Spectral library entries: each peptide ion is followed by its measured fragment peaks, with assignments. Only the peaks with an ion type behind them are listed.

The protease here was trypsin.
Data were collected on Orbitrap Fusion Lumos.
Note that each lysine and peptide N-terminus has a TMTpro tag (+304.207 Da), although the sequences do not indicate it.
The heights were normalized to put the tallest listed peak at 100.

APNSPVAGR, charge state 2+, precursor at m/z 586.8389
175.119	16	y1
215.114	4	y2-NH3
232.141	3	y2
286.151	9	y3-NH3
299.134	9	PNS internal
303.177	6	y3
305.214	11	tag ion
348.257	23	a1
376.252	62	b1
482.272	10	y5-NH3
495.257	8	PNSPV internal
499.299	15	y5
566.293	6	PNSPVA internal
577.833	7	parent-H2O 2+
646.385	5	a4
656.370	14	b4-H2O
674.380	29	b4
683.350	5	y7-NH3
700.375	4	y7
780.399	14	y8-NH3
797.425	100	y8
842.508	3	a6
870.498	9	b6
Posterior probability: 99%

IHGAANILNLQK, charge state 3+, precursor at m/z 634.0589
228.134	3	NI internal
278.182	5	b2 2+
305.214	9	tag ion
306.693	18	b3 2+
342.211	32	b4 2+
377.730	32	b5 2+
390.303	4	a1
418.299	13	b1
434.751	100	b6 2+
451.320	29	y1
491.293	28	b7 2+
539.323	3	b8-NH3 2+
547.836	4	b8 2+
555.359	9	b2
561.367	4	y2-H2O
562.351	10	y2-NH3
579.379	18	y2
604.857	4	b9 2+
612.378	3	b3
661.396	2	b10 2+
683.417	3	b4
692.464	9	y3
733.429	2	y11-NH3 2+
754.454	4	b5
789.482	3	y4-NH3
806.503	15	y4
868.494	9	b6
902.561	2	y5-NH3
919.591	5	y5
981.584	2	b7
1094.667	2	b8
1208.696	2	b9
Posterior probability: 99%

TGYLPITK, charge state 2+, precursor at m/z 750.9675
305.215	17	tag ion
406.262	16	b1
451.319	42	y1
463.285	12	b2
552.370	28	y2
598.352	19	a3
626.347	42	b3
711.436	10	a4
739.429	72	b4
762.504	100	y4
875.587	16	y5
949.563	11	b6
1050.619	7	b7
1095.678	16	y7
Posterior probability: 99%

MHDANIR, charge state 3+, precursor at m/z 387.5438
110.071	74	H immonium
175.119	16	y1
253.093	5	HD internal
271.176	7	y2-NH3
287.160	17	b2 2+
288.203	7	y2
301.114	9	DAN internal
305.214	23	tag ion
344.674	27	b3 2+
363.188	19	y6 2+
380.193	7	b4 2+
385.220	8	y3-NH3
402.245	15	y3
408.259	30	a1
436.255	100	b1
437.215	5	b5 2+
456.256	4	y4-NH3
473.282	53	y4
570.297	4	y5-H2O
571.282	4	y5-NH3
588.309	73	y5
708.341	2	y6-NH3
725.368	20	y6
Posterior probability: 99%